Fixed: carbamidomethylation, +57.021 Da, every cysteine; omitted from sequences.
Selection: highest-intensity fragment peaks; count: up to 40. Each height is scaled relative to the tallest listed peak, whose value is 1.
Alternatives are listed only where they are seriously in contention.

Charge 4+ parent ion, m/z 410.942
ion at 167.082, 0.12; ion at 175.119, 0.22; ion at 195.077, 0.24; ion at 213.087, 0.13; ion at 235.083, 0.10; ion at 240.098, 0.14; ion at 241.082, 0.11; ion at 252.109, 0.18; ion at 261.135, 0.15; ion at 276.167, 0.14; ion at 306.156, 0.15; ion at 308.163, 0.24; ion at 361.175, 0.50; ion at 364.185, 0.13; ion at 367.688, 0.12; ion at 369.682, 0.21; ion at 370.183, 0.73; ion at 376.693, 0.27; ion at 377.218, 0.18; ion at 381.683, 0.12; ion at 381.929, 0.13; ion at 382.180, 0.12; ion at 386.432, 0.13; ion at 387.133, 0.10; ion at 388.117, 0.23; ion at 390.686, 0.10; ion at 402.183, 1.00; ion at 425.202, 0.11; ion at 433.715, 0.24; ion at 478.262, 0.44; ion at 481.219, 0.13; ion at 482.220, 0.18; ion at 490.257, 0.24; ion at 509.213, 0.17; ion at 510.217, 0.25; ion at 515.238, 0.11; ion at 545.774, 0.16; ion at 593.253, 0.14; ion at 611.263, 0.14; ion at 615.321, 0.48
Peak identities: 175.119 [y1 +R], 276.167 [y2 +T], 377.218 [y3 +T], 478.262 [y4 +T], 615.321 [y5 +H], 308.163 [y5(2+)], 376.693 [y6(2+) +H], 433.715 [y7(2+) +N], 490.257 [y8(2+) +L], 367.688 [y6-H2O(2+)], 425.202 [y7-NH3(2+)], 545.774 [y9-NH3(2+)], 240.098 [b2-H2O], 241.082 [b2-NH3], 387.133 [b3-H2O], 388.117 [b3-NH3]
Leading candidate: QEM[+15.9949]EQLNHHTTTR (99%)
Modified residues: oxidation on M3 | Elemental formula: C65H105N23O25S | Monoisotopic mass: 1639.7373 Da | Protein match: DNA repair protein RAD50 (RAD50, Q92878) | Protein positions: 523-535 | Neutral mass: 1639.739 Da

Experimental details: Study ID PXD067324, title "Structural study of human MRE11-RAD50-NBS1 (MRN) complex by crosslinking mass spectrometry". The sample was taken from Homo sapiens. The sample: material: purified recombinant MRN complex with ATM and DNA; strain: Expi293F (expression host); treatment: BS3 crosslinking with 80 bp dsDNA, ATP and ATM; extract: in-gel trypsin digest. The protease here was trypsin. The measurements were made on Orbitrap Exploris 480. The peak lists were processed by MaxQuant, which moves fragments of known charge to their 1+ m/z.